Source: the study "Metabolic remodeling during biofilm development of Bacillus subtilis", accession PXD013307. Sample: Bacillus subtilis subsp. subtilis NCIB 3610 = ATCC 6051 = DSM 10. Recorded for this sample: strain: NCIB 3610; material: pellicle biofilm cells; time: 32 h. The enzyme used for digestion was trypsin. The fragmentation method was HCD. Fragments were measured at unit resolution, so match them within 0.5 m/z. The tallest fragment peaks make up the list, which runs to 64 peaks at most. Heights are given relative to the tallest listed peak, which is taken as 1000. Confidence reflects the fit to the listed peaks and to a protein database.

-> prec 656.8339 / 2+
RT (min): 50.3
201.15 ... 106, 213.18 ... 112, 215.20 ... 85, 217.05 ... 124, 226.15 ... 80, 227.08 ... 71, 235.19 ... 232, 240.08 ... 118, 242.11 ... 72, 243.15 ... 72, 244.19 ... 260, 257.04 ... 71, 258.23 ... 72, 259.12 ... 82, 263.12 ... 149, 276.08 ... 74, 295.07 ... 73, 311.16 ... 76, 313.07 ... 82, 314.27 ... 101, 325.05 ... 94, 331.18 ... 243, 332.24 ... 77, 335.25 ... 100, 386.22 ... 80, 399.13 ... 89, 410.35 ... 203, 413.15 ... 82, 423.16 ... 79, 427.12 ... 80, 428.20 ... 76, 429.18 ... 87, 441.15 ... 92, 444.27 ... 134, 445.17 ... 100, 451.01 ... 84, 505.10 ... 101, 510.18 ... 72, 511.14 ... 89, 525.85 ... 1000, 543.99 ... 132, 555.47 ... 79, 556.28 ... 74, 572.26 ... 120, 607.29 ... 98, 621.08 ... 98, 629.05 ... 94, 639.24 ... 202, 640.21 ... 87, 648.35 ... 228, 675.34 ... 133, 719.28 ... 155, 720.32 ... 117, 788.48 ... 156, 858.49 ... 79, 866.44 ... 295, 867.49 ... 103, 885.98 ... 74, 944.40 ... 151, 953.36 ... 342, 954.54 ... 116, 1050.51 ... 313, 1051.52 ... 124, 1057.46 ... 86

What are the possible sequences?
FDPSFFQISPK
Confidence: 0.99

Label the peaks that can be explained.
226.15: y2-H2O
244.19: y2
263.12: b2
331.18: y3
429.18: b4-H2O
444.27: y4
525.85: y9²⁺
572.26: y5
719.28: y6
866.44: y7
867.49: y7 iso1
953.36: y8
954.54: y8 iso1
1050.51: y9
1051.52: y9 iso1